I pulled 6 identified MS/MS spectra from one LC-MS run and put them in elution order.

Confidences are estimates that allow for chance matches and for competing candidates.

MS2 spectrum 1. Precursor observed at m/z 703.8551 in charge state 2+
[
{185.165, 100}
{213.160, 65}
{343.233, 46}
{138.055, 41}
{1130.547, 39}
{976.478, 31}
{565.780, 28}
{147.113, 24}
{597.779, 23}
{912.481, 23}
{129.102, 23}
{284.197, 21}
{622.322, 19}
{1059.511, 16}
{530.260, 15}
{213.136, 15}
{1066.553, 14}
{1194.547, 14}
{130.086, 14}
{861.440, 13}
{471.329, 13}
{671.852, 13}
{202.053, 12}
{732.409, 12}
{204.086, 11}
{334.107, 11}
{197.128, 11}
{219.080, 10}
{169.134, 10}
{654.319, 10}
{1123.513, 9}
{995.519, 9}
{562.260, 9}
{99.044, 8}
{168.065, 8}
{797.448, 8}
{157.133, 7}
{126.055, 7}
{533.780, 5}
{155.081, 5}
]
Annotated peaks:
- y1 +K, 147.113
- y3 +PV, 343.233
- y4 +K, 471.329
- y6 +NM[Oxidation], 732.409
- y8 +DE, 976.478
- y9 +M[Oxidation], 1123.513
- y9²⁺, 562.260
- y10 +A, 1194.547
- y10²⁺, 597.779
- y11²⁺ +L, 654.319
- b2 +VL, 213.160
- b3 +A, 284.197
- y1-H2O, 129.102
- y1-NH3, 130.086
- y7-CH4SO, 797.448
- y8-CH4SO, 912.481
- y9-CH4SO, 1059.511
- y9-CH4SO²⁺, 530.260
- y10-CH4SO, 1130.547
- y10-CH4SO²⁺, 565.780
- y11-CH4SO²⁺, 622.322
- a2, 185.165
- p-CH4SO²⁺, 671.852
- int(PV-CO), 169.134
- int(PV), 197.128
- int(AM[Oxidation]), 219.080
- int(AM[Oxidation]D), 334.107
Possible peptides:
#1 VLAM[Oxidation]DENM[Oxidation]KPVK: 99%
Modified residues: oxidation on M4 and oxidation on M8
Bond coverage: 8 of 11
Species: Dreissena polymorpha
Neutral mass: 1405.696 Da

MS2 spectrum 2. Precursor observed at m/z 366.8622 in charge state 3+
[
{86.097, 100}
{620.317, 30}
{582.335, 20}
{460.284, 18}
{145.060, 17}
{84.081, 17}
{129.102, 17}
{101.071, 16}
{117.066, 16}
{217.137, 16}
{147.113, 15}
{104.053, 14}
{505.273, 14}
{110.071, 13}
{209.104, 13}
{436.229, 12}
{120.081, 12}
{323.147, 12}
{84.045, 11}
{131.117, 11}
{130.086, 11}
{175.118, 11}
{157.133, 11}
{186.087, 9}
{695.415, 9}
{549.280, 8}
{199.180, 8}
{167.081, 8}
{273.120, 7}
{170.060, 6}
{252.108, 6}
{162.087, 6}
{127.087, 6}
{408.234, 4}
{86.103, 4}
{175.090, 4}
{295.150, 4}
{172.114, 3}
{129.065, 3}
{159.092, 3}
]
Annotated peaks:
- y1 +K, 147.113
- y6, 582.335
- y7 +L, 695.415
- b2 +SG, 145.060
- b3 +Q, 273.120
- y1-H2O, 129.102
- y1-NH3, 130.086
- a2, 117.066
- int(GQ), 186.087
- int(HA), 209.104
- int(GGH), 252.108
- int(GGHA), 323.147
- immonium Q-NH3, 84.045
- immonium K-NH3, 84.081
- immonium L/I, 86.097
- immonium Q, 101.071
- immonium M, 104.053
- immonium H, 110.071
Possible peptides:
#1 SGQMLGGHAIK: 99%
Modified residues: none
Bond coverage: 5 of 10
Neutral mass: 1097.565 Da

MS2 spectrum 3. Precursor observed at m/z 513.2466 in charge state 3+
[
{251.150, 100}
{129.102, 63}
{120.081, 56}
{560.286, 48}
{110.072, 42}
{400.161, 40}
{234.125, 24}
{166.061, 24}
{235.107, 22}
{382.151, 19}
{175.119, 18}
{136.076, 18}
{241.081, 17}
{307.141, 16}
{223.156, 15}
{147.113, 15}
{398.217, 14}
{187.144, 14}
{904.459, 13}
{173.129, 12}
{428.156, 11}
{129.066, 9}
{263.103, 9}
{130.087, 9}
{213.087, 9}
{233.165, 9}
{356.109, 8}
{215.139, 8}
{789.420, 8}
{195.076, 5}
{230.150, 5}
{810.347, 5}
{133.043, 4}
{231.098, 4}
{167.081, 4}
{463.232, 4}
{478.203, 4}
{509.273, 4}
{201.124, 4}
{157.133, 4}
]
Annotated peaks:
- y1 +K, 147.113
- y2 +C[Carbamidomethyl], 307.141
- y4 +GV, 463.232
- y5 +P, 560.286
- y8 +DTK, 904.459
- y9²⁺ +I, 509.273
- y1-H2O, 129.102
- y1-NH3, 130.087
- b2-H2O, 241.081
- b3-H2O, 356.109
- a2, 231.098
- immonium F, 120.081
- immonium C(cam), 133.043
Possible peptides:
#1 EEDFIDTKPGVC[Carbamidomethyl]K: 99%
Modified residues: carbamidomethylation on C12
Bond coverage: 6 of 12
Species: Dreissena polymorpha
Neutral mass: 1536.718 Da

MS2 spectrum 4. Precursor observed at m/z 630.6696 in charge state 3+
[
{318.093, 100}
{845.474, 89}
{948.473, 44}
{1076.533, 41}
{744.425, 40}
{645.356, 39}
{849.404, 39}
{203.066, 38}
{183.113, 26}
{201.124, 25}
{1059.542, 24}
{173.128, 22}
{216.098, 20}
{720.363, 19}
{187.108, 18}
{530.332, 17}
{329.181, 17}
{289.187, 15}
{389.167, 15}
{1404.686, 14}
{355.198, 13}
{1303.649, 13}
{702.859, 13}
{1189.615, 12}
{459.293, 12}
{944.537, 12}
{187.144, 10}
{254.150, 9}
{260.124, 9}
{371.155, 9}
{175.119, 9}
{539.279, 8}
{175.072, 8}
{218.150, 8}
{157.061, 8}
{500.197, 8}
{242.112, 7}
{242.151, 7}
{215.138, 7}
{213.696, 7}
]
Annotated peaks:
- y1 +R, 175.119
- y6, 720.363
- y7 +E, 849.404
- y8 +V, 948.473
- y9 +Q, 1076.533
- y10 +I, 1189.615
- y11 +N, 1303.649
- y12²⁺ +T, 702.859
- b2 +LS, 201.124
- b2-H2O, 183.113
- b3-H2O, 254.150
- b4-H2O, 355.198
- a2, 173.128
- int(SAT-H2O), 242.112
- int(SAT), 260.124
- int(ITN), 329.181
Possible peptides:
#1 LSATITNIQVESSENKR: 99%
Modified residues: none
Bond coverage: 9 of 16
Species: Dreissena polymorpha
Neutral mass: 1888.987 Da
Likely co-fragmented peptide: SDDVTVDAGLAAK [z=2] - b2 203.066, y2 218.150, y3 289.187, b3 318.093, y5 459.293, y6 530.332, y7 645.356, y8 744.425, y9 845.474, y10 944.537

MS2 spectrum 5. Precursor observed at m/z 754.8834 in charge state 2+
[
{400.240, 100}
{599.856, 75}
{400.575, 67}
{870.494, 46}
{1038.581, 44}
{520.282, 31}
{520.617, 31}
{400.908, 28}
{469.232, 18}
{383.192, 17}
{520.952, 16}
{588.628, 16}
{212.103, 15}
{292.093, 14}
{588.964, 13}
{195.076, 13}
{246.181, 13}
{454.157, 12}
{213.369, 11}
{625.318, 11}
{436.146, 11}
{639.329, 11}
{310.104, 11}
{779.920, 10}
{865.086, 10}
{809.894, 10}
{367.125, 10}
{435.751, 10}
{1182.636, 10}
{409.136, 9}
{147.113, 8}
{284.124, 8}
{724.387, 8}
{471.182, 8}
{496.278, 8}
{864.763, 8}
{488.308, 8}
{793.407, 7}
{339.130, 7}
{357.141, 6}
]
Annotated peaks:
- y1 +K, 147.113
- y2 +V, 246.181
- y4 +IE, 488.308
- y8, 870.494
- y8²⁺, 435.751
- y10 +PA, 1038.581
- y12 +GS, 1182.636
- b2 +NP, 212.103
- b5 +DGS, 471.182
- b2-NH3, 195.076
- b3-NH3, 310.104
- b4-NH3, 367.125
- b5-NH3, 454.157
- int(PGE), 284.124
- int(PDGS), 357.141
- int(PGEV), 383.192
- int(PGEVI), 496.278
- int(PGEVIE), 625.318
Possible peptides:
#1 NPDGSPAPGEVIEVK: 99%
Modified residues: none
Bond coverage: 7 of 14
Species: Dreissena polymorpha
Neutral mass: 1507.752 Da

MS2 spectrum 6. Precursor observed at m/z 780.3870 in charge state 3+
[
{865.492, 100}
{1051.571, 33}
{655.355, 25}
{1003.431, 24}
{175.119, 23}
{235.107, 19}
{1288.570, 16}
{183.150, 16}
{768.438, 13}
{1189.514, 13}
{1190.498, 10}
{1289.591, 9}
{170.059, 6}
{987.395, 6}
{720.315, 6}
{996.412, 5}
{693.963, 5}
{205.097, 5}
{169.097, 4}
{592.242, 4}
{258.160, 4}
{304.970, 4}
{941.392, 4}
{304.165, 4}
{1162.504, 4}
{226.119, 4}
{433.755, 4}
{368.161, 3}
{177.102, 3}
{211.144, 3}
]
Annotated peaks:
- y1 +R, 175.119
- y5, 655.355
- y6 +I, 768.438
- y7 +P, 865.492
- y8 +W, 1051.571
- b2 +GF, 205.097
- b5 +SYH, 592.242
- b6 +Q, 720.315
- b9 +GPE, 1003.431
- b10 +W, 1189.514
- b11 +V, 1288.570
- a2, 177.102
- int(PI-CO), 183.150
- int(PI), 211.144
- int(FS), 235.107
- int(GYF), 368.161
Possible peptides:
#1 GFSYHQGPEWVWPIGYFLR: 99%
Modified residues: none
Bond coverage: 10 of 18
Species: Dreissena polymorpha
Neutral mass: 2338.139 Da

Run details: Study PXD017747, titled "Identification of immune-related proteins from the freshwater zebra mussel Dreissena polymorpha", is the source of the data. The sample analysed here came from Dreissena polymorpha. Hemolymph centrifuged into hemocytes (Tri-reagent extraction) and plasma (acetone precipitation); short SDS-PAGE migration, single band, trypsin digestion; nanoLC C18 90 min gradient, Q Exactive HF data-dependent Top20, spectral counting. Protein cleavage by trypsin. MS/MS acquired on Q Exactive HF.